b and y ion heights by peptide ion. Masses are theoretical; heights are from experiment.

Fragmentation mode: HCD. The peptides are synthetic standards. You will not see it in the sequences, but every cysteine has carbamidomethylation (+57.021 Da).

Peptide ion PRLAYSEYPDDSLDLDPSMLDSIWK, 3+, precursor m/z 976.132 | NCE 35
147.113=117 y1;
254.161=101 b2;
333.192=365 y2;
438.282=93 b4;
446.276=61 y3;
490.745=46 b8^2;
533.308=314 y4;
538.776=153 y9^2;
539.272=161 b9^2;
596.785=31 b10^2;
601.346=197 b5;
648.335=181 y5;
654.299=76 b11^2;
688.378=99 b6;
697.815=45 b12^2;
761.419=159 y6;
811.870=58 b14^2;
817.420=829 b7;
892.460=134 y7;
979.492=155 y8;
980.484=1000 b8;
1076.544=745 y9;
1077.536=617 b9;
1191.571=232 y10;
1192.563=295 b10;
1304.656=59 y11;
1307.590=215 b11;
1394.622=66 b12;
1419.682=100 y12;
1622.733=109 b14

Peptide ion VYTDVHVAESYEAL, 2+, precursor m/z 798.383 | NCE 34
132.102=907 y1;
203.139=826 y2;
263.139=389 b2;
364.187=58 b3;
479.214=201 b4;
578.282=125 b5;
697.317=88 b12^2;
715.341=1000 b6;
814.409=867 b7;
885.446=376 b8;
1014.489=521 b9;
1018.484=63 y9;
1101.521=590 b10;
1264.584=155 b11;
1333.627=47 y12;
1393.627=244 b12;
1464.664=42 b13

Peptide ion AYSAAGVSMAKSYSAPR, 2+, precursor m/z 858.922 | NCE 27
175.119=119 y1;
235.108=104 b2;
272.172=154 y2;
343.209=85 y3;
393.177=112 b4;
464.214=101 b5;
521.235=104 b6;
549.274=84 y10^2;
593.304=71 y5;
598.808=68 y11^2;
620.304=123 b7;
627.319=254 y12^2;
662.838=265 y13^2;
680.336=405 y6;
698.356=212 y14^2;
707.336=84 b8;
741.872=525 y15^2;
808.431=191 y7;
823.404=137 y16^2;
879.468=255 y8;
909.413=66 b10;
1010.509=289 y9;
1097.541=1000 y10;
1196.609=159 y11;
1253.631=621 y12;
1324.668=362 y13;
1482.737=60 y15

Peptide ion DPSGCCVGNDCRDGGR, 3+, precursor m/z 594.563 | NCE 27
175.119=76 y1;
213.087=155 b2;
289.162=112 y3;
300.119=144 b3;
360.664=278 y6^2;
503.710=482 y9^2;
553.244=134 y10^2;
633.259=455 y11^2;
713.274=327 y12^2;
741.785=1000 y13^2;
785.301=981 y14^2

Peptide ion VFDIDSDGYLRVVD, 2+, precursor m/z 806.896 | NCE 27
134.045=11 y1;
233.113=90 y2;
247.144=367 b2;
332.182=20 y3;
362.171=1000 b3;
475.255=90 b4;
488.283=185 y4;
590.282=104 b5;
601.367=170 y5;
626.314=18 y11^2;
641.309=263 b11^2;
690.843=162 b12^2;
740.378=35 b13^2;
757.362=39 y13^2;
764.430=64 y6;
792.341=29 b7;
821.452=303 y7;
936.479=172 y8;
1012.426=32 b9;
1023.511=405 y9;
1125.510=21 b10;
1138.537=803 y10;
1251.622=252 y11;
1281.611=84 b11;
1366.649=505 y12;
1380.679=78 b12;
1513.717=43 y13

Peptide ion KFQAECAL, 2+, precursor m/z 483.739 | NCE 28
132.102=807 y1;
203.139=360 y2;
276.171=59 b2;
302.658=79 b5^2;
363.170=204 y3;
382.673=156 b6^2;
404.229=189 b3;
418.192=36 b7^2;
475.266=134 b4;
492.212=15 y4;
563.249=29 y5;
604.309=406 b5;
691.308=12 y6;
764.340=634 b6;
835.377=1000 b7

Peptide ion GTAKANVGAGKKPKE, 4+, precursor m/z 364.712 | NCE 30
148.060=260 y1;
159.076=137 b2;
276.155=181 y2;
343.713=168 y6^2;
373.208=510 y3;
379.232=216 y7^2;
407.743=667 y8^2;
409.579=344 y12^3;
433.258=678 y13^3;
457.277=452 y9^2;
501.303=208 y4;
514.298=163 y10^2;
543.289=156 b6;
549.817=1000 y11^2;
686.420=242 y6;
814.478=401 y8

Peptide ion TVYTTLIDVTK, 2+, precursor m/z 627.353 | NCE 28
147.113=16 y1;
201.123=401 b2;
248.160=33 y2;
347.229=33 y3;
364.187=56 b3;
395.239=8 y7^2;
445.763=4 y8^2;
462.256=89 y4;
465.234=20 b4;
527.295=30 y9^2;
575.340=117 y5;
679.366=6 b6;
688.424=127 y6;
789.472=304 y7;
890.519=356 y8;
907.477=10 b8;
1053.583=1000 y9;
1152.651=8 y10